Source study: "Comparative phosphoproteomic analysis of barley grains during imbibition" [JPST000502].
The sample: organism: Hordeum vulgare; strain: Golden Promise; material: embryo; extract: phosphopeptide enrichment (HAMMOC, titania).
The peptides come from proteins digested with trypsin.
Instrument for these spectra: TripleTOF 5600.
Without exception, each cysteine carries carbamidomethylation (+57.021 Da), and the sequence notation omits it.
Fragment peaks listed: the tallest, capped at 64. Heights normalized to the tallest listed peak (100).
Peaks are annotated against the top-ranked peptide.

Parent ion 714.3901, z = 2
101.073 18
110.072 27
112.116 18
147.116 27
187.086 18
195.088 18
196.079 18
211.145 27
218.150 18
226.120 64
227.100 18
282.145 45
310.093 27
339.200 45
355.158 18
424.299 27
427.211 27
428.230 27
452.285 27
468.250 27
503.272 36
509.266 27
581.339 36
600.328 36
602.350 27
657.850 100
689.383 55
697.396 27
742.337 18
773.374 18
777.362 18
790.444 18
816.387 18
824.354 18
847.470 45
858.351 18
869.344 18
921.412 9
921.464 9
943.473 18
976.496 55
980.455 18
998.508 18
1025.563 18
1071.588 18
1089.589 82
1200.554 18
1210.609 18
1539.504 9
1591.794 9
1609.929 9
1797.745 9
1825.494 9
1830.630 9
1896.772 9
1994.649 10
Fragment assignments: 218.150 [y2 +AK], 602.350 [y6], 689.383 [y7 +S], 790.444 [y8 +T], 976.496 [y10 +EG], 1089.589 [y11 +L], 657.850 [y13 2+ +PQ], 211.145 [b2 +LP], 339.200 [b3 +Q], 452.285 [b4 +L], 581.339 [b5 +E]
Possible identities: {"LPQLEGTSVEGVAK": "confident"}
Precursor error: -0.8 ppm | Matched intensity: 34% | Bond coverage: 9 of 13 | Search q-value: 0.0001 | Order taken from the database: V9-V12, A13-K14